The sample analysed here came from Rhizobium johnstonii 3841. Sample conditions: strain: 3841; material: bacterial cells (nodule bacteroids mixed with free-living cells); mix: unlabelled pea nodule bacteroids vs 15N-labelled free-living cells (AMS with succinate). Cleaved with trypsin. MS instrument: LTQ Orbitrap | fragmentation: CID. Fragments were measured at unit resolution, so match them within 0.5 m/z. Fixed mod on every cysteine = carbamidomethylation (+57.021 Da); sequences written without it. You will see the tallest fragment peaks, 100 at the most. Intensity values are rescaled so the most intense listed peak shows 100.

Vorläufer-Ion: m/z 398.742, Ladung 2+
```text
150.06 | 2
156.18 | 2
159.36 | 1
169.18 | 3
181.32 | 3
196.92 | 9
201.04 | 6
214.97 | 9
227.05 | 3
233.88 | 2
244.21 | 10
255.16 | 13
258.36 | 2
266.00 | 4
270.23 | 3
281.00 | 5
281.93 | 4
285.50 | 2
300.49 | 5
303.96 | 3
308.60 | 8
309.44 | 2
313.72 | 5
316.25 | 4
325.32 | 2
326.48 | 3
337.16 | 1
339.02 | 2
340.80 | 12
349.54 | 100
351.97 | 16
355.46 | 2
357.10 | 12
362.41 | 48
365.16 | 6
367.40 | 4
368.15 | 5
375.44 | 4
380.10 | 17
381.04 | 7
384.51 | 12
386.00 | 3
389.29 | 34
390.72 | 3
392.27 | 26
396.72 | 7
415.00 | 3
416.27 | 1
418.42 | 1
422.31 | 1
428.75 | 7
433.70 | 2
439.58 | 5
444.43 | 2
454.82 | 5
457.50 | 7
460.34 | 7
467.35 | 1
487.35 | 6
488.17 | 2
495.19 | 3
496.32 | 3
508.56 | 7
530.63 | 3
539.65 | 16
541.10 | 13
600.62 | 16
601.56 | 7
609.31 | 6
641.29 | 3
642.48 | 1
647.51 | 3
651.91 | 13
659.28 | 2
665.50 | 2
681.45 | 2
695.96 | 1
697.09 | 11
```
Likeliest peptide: VPLFLAH - 90%
Formula: C40H61N9O8 | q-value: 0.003 | Taxon: Rhizobium johnstonii | Stretches of unproven order: F4-L5
Marked peaks: 227.05 -> y2; 487.35 -> y4; 244.21 -> y4 2+; 349.54 -> y6 2+; 196.92 -> b2; 641.29 -> b6; 169.18 -> a2; 389.29 -> precursor-H2O 2+; 488.17 -> y4 isotope; 642.48 -> b6 isotope